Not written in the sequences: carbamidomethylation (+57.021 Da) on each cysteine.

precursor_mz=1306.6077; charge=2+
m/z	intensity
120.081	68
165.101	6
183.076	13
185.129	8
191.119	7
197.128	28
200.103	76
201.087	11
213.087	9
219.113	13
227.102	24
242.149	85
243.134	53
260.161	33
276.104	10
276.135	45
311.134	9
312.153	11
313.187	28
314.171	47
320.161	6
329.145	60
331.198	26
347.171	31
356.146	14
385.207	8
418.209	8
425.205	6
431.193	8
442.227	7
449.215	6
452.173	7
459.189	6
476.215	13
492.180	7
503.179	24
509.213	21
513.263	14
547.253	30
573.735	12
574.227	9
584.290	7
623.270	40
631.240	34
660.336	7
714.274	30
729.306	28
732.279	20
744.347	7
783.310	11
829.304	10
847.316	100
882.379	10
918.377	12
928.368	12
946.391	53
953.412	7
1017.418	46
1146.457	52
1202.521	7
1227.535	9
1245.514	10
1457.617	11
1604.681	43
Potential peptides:
- PEEM(ox)QTDVAEVETFAFQAEIAQL (99%)
Molecular formula: C114H174N26O42S
Mass error: +0.3 ppm
Backbone bonds with an ion: 12 of 22
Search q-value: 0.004
Precursor neutral mass: 2611.201 Da
Marked peaks:
120.081	68	immonium F
165.101	6	unknown
183.076	13	internal AE-H2O
185.129	8	internal IA
191.119	7	internal FA-CO
197.128	28	unknown
200.103	76	internal QA
201.087	11	internal AE
213.087	9	unknown
219.113	13	internal FA
227.102	24	b2
242.149	85	y2-H2O
243.134	53	y2-NH3
260.161	33	y2
276.104	10	unknown
276.135	45	internal FQ
311.134	9	internal QAE-H2O
312.153	11	unknown
313.187	28	y3-H2O
314.171	47	y3-NH3
320.161	6	internal TFA
329.145	60	internal QAE
331.198	26	y3
347.171	31	internal AFQ
356.146	14	b3
385.207	8	internal AEIA
418.209	8	internal AFQA
425.205	6	unknown
431.193	8	unknown
442.227	7	internal QAEI
449.215	6	unknown
452.173	7	unknown
459.189	6	unknown
476.215	13	internal FQAE
492.180	7	unknown
503.179	24	b4
509.213	21	unknown
513.263	14	unknown
547.253	30	unknown
573.735	12	unknown
574.227	9	unknown
584.290	7	unknown
623.270	40	unknown
631.240	34	b5
660.336	7	unknown
714.274	30	b6-H2O
729.306	28	unknown
732.279	20	b6
744.347	7	unknown
783.310	11	b7-CH4SO
829.304	10	b7-H2O
847.316	100	b7
882.379	10	b8-CH4SO
918.377	12	unknown
928.368	12	b8-H2O
946.391	53	b8
953.412	7	unknown
1017.418	46	b9
1146.457	52	b10
1202.521	7	unknown
1227.535	9	b11-H2O
1245.514	10	b11
1457.617	11	b13-H2O
1604.681	43	b14-H2O

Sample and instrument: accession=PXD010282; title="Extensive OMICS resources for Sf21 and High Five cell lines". The study's record names Spodoptera frugiperda and Trichoplusia ni. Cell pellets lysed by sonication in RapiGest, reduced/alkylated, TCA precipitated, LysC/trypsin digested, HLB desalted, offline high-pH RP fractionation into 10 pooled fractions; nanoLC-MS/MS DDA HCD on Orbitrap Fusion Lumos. Protease for the digest: trypsin. The software merged each recognised isotope cluster into one peak at charge 1.